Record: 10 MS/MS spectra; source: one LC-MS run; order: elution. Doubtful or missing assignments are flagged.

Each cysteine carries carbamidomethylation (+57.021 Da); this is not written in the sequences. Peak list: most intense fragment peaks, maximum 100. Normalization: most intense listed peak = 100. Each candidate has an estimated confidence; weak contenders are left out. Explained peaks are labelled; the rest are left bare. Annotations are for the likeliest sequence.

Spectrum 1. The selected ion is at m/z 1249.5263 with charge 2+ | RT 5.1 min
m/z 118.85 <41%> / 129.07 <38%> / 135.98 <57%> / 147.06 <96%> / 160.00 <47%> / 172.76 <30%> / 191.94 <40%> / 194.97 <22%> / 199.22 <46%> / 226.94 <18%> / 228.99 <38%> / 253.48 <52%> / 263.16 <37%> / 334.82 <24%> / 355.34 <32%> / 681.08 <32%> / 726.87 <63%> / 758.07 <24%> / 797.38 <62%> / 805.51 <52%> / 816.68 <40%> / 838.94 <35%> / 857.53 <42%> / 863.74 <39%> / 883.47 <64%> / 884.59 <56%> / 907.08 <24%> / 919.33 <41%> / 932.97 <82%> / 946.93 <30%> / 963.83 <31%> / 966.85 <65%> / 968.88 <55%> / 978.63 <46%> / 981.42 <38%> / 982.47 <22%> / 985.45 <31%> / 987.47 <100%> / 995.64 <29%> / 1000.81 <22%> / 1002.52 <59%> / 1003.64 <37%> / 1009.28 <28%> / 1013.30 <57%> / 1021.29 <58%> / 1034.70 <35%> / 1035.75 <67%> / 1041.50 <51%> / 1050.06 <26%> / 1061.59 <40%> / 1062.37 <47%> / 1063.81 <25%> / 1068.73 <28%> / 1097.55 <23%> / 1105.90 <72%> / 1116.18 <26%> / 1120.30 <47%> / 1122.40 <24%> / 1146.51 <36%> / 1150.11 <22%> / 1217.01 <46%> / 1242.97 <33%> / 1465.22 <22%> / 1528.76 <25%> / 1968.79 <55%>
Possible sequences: no reliable match

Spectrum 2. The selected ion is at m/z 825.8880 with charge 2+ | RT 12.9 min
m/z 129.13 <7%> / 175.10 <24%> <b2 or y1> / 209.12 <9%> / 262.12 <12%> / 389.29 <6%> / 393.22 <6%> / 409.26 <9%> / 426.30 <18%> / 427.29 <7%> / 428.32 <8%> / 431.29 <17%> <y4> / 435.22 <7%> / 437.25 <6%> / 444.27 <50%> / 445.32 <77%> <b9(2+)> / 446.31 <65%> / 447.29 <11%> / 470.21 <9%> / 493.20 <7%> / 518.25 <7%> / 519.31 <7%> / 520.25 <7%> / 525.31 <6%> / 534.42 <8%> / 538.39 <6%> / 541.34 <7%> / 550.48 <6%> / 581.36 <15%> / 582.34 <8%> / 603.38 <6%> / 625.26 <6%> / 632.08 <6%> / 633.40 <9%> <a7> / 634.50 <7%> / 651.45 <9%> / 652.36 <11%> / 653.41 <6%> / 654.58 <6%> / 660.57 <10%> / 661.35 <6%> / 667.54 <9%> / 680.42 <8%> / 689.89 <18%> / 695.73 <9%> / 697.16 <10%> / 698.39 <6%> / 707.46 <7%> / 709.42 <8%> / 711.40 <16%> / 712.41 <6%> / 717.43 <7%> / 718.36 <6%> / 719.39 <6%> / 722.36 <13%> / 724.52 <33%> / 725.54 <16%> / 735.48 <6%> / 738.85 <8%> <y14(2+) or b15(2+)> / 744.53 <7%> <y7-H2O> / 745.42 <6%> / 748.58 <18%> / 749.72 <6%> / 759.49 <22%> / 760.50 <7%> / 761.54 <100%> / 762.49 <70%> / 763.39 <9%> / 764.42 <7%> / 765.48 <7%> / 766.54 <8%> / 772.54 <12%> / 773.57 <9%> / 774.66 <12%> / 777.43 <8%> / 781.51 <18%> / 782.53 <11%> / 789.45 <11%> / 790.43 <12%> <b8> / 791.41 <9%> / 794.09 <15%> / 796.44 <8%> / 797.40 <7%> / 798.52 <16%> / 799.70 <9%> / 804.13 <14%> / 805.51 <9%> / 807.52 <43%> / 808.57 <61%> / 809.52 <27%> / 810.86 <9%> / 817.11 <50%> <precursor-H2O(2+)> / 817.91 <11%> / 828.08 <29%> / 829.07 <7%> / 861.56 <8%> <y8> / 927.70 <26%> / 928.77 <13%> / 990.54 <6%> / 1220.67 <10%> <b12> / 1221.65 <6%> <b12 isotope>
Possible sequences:
1) SSGSGREEVTTEAGQR (moderate)

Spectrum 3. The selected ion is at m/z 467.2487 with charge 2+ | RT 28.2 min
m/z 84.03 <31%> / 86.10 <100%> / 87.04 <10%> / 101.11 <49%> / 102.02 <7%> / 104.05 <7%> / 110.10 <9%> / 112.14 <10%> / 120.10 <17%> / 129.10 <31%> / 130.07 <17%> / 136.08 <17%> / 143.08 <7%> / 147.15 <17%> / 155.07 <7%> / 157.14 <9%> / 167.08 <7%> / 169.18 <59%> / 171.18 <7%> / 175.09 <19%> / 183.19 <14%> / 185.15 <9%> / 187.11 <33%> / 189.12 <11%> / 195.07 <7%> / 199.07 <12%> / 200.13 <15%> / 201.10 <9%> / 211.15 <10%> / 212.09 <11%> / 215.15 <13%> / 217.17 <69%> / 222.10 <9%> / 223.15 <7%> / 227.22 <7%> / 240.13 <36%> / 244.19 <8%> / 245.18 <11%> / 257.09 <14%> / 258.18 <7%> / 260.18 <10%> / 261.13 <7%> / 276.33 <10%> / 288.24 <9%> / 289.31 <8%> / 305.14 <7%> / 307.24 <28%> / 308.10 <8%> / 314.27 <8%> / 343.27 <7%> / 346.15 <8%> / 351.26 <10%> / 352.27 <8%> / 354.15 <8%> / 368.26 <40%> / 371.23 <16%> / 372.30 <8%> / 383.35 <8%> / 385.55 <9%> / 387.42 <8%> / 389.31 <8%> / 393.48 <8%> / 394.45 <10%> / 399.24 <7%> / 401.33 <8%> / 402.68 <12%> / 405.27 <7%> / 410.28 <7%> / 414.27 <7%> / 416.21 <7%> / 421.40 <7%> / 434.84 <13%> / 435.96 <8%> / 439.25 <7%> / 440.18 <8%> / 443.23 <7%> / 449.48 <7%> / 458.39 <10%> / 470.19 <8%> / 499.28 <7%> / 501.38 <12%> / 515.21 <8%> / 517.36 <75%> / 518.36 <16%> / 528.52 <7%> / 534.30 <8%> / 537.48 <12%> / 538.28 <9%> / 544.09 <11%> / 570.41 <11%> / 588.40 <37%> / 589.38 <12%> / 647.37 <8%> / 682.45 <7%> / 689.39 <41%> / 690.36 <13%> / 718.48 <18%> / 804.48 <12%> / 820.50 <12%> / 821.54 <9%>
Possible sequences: unidentified

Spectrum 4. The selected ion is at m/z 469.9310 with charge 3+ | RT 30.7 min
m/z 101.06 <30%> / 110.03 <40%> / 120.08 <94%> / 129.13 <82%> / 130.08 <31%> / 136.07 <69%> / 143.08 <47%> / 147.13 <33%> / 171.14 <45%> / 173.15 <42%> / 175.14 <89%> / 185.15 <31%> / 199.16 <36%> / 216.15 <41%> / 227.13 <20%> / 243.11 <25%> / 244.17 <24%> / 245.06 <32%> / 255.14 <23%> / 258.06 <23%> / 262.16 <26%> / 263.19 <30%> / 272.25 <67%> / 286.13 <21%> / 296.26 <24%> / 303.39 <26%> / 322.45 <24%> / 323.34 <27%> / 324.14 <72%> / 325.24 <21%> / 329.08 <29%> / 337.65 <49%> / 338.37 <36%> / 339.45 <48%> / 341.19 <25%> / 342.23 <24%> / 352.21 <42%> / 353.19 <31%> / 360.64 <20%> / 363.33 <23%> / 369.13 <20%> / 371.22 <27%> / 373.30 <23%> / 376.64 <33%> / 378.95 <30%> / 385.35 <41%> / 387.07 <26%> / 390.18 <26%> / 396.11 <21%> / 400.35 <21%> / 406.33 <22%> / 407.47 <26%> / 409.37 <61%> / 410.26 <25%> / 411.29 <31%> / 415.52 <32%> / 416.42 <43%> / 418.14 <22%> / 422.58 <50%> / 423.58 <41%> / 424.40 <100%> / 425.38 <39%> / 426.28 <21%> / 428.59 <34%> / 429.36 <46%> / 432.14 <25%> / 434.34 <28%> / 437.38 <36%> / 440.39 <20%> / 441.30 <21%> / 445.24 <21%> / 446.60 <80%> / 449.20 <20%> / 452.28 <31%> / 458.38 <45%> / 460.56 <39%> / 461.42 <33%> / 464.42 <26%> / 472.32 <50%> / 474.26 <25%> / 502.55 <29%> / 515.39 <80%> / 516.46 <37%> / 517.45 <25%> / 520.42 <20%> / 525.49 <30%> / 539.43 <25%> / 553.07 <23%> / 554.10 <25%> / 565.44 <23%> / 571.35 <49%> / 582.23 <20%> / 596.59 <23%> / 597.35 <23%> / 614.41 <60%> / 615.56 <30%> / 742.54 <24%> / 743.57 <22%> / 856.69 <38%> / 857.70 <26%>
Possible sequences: none found

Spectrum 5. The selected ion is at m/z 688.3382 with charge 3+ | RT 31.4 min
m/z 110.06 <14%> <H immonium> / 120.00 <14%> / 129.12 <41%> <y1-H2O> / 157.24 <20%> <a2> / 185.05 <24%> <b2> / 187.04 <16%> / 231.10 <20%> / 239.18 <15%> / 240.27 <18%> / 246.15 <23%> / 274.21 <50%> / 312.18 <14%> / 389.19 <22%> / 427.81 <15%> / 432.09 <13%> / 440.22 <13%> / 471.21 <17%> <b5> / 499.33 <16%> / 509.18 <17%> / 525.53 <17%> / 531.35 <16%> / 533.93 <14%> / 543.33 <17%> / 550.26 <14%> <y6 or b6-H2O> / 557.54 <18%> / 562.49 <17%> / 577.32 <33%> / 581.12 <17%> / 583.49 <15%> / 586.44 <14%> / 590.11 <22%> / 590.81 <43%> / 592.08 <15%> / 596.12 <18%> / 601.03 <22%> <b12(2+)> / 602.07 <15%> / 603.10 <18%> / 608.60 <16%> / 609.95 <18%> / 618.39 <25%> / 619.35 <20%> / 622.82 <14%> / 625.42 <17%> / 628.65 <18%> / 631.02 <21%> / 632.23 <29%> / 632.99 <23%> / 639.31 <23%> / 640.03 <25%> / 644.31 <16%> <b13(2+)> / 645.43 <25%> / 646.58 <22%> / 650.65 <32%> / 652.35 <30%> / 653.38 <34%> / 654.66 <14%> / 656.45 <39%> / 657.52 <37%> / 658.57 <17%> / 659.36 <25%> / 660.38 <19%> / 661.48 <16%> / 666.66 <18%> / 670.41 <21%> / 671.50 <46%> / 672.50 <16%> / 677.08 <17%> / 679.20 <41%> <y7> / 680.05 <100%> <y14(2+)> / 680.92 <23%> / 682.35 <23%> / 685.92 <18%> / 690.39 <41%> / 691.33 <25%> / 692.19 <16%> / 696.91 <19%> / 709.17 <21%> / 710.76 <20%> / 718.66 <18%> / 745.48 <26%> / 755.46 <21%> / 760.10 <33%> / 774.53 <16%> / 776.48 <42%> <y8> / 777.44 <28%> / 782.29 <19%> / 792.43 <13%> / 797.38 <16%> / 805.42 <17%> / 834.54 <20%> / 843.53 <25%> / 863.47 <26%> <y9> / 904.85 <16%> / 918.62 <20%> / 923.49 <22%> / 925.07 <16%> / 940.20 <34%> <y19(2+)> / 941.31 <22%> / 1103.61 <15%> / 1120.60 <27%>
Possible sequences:
1) SPASQPHPVDALSPEAASSSK (low)

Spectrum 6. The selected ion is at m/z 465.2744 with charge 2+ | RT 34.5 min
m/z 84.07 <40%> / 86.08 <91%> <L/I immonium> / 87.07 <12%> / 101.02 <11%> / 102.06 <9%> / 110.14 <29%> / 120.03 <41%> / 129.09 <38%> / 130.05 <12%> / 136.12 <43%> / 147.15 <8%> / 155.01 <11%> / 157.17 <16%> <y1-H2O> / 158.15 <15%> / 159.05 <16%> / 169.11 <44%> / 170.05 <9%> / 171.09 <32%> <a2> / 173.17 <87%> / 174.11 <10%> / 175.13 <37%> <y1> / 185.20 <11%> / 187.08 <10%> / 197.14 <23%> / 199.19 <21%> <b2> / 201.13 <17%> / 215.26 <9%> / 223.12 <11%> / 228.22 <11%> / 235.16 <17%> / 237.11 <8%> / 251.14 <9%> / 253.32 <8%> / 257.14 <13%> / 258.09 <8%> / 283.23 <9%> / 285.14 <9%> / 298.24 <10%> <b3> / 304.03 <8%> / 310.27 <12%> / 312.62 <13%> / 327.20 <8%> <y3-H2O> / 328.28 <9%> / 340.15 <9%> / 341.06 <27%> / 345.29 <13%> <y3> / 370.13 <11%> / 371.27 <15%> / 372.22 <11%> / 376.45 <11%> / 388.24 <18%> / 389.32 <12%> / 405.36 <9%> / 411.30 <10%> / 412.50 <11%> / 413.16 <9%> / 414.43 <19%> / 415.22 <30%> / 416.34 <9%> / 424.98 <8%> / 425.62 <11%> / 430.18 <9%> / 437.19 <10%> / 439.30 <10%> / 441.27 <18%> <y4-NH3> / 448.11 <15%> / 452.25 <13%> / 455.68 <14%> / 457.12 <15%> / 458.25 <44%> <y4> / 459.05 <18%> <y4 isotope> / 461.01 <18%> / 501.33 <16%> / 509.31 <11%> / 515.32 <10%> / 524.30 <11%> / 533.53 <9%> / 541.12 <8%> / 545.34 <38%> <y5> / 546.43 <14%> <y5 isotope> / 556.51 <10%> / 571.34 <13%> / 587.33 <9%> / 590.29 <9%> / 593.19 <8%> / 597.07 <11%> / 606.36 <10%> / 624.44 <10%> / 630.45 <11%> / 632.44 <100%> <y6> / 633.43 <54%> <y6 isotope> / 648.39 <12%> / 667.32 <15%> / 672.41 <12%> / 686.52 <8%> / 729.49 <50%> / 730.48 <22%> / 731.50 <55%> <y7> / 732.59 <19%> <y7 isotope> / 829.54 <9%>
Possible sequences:
1) TPVSSLGIR (very high)
Formula: C40H72N12O13
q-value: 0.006
Order not shown by the fragments: T1-P2, G7-I8

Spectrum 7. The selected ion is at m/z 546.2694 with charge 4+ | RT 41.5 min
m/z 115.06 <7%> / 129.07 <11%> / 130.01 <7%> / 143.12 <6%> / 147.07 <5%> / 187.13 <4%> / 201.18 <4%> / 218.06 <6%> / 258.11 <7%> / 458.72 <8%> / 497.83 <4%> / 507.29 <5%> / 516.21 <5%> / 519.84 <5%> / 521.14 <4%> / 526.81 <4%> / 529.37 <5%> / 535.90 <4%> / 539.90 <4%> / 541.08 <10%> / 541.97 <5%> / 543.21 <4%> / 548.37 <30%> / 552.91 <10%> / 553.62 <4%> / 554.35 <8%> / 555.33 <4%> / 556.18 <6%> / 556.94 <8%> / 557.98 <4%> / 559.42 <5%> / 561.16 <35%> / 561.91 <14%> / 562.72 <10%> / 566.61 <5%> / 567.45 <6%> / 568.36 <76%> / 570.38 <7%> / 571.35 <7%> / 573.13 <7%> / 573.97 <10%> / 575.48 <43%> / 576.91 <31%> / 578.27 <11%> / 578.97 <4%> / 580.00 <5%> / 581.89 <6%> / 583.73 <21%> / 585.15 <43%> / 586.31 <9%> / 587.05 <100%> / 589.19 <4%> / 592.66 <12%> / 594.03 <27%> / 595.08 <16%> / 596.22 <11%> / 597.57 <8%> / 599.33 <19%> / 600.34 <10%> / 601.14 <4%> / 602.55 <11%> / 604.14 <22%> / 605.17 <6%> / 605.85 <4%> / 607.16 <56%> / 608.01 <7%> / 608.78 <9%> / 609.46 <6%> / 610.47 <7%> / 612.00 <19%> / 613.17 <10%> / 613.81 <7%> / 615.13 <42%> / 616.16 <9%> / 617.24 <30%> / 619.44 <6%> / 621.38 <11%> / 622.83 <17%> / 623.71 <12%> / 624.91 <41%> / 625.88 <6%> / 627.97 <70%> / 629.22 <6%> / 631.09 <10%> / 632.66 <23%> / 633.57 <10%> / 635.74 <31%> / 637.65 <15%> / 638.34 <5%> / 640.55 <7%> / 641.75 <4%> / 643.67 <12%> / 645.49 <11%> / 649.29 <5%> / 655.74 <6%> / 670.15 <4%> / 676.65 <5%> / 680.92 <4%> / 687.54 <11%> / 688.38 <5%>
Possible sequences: no peptide assigned

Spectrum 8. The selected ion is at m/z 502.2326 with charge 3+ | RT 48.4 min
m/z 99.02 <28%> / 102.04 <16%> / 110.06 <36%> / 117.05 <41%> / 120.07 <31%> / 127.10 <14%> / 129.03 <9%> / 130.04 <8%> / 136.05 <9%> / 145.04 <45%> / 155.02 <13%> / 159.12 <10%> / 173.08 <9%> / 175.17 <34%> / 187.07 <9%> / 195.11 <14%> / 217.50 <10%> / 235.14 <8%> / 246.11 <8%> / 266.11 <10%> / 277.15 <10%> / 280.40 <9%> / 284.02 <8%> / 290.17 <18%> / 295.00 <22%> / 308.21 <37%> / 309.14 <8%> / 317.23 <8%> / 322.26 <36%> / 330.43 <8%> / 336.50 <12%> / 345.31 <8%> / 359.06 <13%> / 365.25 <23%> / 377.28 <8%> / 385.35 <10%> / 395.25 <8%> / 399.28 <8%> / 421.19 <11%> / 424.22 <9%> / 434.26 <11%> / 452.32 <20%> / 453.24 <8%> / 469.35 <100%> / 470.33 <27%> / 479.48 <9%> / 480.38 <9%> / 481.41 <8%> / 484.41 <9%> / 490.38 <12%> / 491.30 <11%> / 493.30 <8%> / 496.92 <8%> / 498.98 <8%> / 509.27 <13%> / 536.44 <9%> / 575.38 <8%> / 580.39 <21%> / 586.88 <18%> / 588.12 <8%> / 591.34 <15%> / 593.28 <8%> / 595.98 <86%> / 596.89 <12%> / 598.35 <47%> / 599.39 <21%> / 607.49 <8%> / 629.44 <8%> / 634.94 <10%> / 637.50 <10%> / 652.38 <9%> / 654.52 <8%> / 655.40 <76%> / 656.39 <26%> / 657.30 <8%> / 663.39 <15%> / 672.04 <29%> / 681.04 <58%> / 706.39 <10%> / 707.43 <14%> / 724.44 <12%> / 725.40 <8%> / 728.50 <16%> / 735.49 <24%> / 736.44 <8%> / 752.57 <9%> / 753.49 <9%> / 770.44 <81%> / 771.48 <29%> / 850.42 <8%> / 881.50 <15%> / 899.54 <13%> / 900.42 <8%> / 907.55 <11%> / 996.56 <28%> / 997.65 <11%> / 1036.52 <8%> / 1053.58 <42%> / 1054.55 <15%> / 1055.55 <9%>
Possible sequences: unknown

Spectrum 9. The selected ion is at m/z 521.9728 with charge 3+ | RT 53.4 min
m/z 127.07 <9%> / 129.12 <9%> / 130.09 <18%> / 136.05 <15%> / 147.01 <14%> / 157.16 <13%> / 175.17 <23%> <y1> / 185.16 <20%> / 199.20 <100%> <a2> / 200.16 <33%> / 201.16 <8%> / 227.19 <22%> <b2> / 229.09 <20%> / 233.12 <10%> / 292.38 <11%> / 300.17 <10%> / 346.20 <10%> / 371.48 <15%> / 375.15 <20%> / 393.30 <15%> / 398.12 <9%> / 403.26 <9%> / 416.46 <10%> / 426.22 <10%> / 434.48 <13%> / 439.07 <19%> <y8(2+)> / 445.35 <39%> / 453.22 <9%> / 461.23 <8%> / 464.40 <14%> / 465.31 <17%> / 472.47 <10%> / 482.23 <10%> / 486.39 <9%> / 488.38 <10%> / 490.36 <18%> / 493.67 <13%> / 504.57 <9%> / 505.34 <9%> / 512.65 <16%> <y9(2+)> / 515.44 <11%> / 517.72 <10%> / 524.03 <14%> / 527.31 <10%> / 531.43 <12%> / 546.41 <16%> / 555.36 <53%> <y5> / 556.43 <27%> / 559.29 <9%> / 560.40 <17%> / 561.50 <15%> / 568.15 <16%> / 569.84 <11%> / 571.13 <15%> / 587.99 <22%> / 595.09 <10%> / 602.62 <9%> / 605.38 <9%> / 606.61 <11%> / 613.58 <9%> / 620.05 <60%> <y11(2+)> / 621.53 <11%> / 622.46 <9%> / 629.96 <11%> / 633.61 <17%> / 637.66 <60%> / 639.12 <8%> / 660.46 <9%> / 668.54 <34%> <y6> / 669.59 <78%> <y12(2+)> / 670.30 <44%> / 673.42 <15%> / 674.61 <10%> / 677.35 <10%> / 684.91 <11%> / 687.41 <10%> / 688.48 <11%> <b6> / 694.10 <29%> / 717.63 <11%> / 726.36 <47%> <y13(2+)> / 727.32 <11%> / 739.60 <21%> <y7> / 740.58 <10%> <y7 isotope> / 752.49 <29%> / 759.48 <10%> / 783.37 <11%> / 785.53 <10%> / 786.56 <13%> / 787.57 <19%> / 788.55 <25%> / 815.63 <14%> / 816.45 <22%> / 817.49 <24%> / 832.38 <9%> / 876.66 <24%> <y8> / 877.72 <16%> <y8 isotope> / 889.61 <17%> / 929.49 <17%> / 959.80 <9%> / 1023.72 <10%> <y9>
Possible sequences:
1) ILVSQM[Oxidation]HALPLAVR (high)
Formula: C70H122N20O18S
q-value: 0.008
Order not shown by the fragments: S4-Q5, P10-V13

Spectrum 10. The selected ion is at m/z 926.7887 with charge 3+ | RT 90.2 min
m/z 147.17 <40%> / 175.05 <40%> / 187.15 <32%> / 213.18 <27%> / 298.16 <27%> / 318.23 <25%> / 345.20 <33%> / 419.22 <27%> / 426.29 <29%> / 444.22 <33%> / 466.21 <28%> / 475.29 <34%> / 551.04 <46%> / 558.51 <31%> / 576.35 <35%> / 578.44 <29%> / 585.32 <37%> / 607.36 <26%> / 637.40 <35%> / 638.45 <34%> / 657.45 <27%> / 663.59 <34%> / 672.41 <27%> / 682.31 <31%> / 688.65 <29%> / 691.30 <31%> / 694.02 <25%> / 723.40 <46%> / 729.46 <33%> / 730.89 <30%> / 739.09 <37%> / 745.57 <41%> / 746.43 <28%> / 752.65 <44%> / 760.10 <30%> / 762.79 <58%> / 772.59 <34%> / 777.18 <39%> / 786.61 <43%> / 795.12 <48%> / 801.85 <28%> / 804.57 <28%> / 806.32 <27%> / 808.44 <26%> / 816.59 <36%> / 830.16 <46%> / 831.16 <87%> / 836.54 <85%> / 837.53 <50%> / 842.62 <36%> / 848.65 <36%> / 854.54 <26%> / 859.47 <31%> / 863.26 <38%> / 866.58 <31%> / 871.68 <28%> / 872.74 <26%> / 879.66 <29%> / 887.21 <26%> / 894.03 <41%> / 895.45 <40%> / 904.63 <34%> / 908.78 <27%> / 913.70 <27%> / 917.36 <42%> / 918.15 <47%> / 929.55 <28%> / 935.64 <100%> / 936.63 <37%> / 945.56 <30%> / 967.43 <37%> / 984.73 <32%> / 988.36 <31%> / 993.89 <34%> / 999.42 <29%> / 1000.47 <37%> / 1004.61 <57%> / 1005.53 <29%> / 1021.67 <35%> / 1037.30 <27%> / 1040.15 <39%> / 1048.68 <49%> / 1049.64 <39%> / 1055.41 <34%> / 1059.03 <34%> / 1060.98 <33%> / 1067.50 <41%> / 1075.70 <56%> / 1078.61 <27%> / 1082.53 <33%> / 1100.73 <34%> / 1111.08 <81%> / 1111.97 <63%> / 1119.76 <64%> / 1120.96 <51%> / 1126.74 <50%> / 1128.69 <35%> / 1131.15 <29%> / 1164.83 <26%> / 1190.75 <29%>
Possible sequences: unassigned

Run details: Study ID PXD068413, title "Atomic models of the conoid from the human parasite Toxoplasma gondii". The sample was obtained from Toxoplasma gondii. Isolated conoid preparation run on 12% Bis-Tris SDS-PAGE, lanes cut into three sections and pooled, in-gel trypsin digestion; 2 h gradient on C18 CSH nanocolumn, Orbitrap Eclipse OT-IT-HCD. Digestion enzyme: trypsin. The mass spectrometer used for acquisition was Orbitrap Eclipse. The fragment scans are low resolution (about ±0.5 m/z).